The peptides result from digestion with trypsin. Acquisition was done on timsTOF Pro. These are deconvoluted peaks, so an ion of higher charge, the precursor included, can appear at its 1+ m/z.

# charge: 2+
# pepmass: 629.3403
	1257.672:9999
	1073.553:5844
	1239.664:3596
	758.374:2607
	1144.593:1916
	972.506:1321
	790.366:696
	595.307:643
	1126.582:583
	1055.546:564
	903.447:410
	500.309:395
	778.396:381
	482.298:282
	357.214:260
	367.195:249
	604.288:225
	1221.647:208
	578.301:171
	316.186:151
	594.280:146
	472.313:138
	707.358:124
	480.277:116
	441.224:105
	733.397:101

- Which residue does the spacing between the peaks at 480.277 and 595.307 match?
  For a gap of 115.030, the match is aspartate (D), with residue mass 115.027.

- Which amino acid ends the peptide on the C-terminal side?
  Lysine [K].

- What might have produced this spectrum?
  IATK(hib)YDLYGK
Confidence: 0.90

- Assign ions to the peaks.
  367.195 y3; 480.277 y4; 595.307 y5; 758.374 y6; 972.506 y7; 1073.553 y8; 1144.593 y9; 500.309 b4; 778.396 b6; 1055.546 y8-H2O; 1126.582 y9-H2O; 482.298 b4-H2O; 472.313 a4; 1257.672 p; 316.186 internal-TK(hib); 594.280 internal-TK(hib)YD

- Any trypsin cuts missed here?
  No missed sites.

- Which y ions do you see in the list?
  y3, y4, y5, y6, y7, y8 and y9.

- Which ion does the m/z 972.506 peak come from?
  The ion y7 gives the peak at m/z 972.506; it corresponds to the last 7 residues (KYDLYGK), charge 1+.